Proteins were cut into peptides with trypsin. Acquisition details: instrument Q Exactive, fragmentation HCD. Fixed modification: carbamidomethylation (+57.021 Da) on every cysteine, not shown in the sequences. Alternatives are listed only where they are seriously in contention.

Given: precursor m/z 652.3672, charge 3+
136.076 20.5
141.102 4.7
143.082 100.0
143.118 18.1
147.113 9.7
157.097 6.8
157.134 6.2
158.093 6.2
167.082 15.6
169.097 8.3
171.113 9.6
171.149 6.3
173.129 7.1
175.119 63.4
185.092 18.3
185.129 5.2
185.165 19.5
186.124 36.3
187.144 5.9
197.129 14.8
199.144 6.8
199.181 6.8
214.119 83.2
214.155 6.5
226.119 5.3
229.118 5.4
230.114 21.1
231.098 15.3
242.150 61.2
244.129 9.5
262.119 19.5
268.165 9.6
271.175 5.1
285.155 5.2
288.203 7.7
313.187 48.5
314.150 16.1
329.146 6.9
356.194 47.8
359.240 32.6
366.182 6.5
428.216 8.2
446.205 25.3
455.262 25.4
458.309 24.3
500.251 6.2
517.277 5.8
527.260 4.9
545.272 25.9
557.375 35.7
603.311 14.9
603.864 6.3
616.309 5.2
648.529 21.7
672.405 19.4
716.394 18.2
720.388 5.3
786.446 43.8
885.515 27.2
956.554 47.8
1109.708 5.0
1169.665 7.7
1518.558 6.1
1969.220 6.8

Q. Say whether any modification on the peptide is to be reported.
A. Yes. Mods: carbamylation on the N-terminus.

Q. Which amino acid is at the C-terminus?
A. That is arginine (R).

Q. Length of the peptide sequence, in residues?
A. 18 residues.

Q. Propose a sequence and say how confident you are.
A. (carb)-VVNVPSFNVAVNDVVAIR [90%]

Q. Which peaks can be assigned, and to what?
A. b1 at 143.08, internal-VA-CO at 143.12, internal-PS-CO at 157.10, internal-AI-CO at 157.13, y1-NH3 at 158.09, internal-PS-H2O at 167.08, internal-VA at 171.11, internal-VV-CO at 171.15, y1 at 175.12, internal-PS at 185.09, internal-AI at 185.13, internal-VN-CO at 186.12, internal-VP at 197.13, internal-VV at 199.14, internal-VN at 214.12, a2 at 214.16, b2 at 242.15, internal-FN at 262.12, y2-NH3 at 271.18, internal-NVA at 285.16, y2 at 288.20, internal-VNV at 313.19, internal-VND at 329.15, b3 at 356.19, y3 at 359.24, internal-VNDV at 428.22, internal-PSFN at 446.21, b4 at 455.26, y4 at 458.31, internal-PSFNV at 545.27, y5 at 557.38, internal-PSFNVA at 616.31, y6 at 672.41, y7 at 786.45, y8 at 885.52, y9 at 956.55, y11 at 1169.67

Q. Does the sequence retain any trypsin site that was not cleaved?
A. There are none.